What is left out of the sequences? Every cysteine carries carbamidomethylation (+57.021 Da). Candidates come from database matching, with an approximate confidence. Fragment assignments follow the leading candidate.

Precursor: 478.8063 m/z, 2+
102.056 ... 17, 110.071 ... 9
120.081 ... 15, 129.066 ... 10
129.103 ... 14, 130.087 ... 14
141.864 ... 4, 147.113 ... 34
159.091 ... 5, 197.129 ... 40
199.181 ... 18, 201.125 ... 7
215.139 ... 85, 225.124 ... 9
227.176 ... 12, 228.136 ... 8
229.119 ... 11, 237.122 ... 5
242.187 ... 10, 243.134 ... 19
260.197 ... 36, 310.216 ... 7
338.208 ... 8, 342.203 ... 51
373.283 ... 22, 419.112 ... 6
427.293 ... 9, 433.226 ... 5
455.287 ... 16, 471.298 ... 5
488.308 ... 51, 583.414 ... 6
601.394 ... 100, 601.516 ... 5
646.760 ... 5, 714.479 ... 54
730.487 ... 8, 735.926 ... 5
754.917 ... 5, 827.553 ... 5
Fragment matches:
ion	m/z
a1	102.056
y1-H2O	129.103
y1-NH3	130.087
y1	147.113
internal LI-CO	199.181
internal LD-CO	201.125
a2	215.139
b2-H2O	225.124
internal LI	227.176
internal LD	229.119
y2-H2O	242.187
b2	243.134
y2	260.197
b3-H2O	338.208
internal ILD	342.203
y3	373.283
internal LILD	455.287
y4	488.308
y5	601.394
y6	714.479
Suggested sequence: ELILDILK
P(correct): 0.99
Modified residues: none
Theoretical neutral mass: 955.5954 Da
Mass error: +2.8 ppm
Share of listed intensity explained: 78%
Bond coverage: 6 of 7
Residues the ladder does not order: E1-L2

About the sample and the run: The sample: organism: Plasmodium falciparum; strain: NF54; extract: streptavidin pull-down of biotinylated proteins; method: nanoLC-MS/MS Orbitrap Exploris 480 DDA positive mode. The digest was prepared with trypsin. For these spectra the fragmentation method was HCD.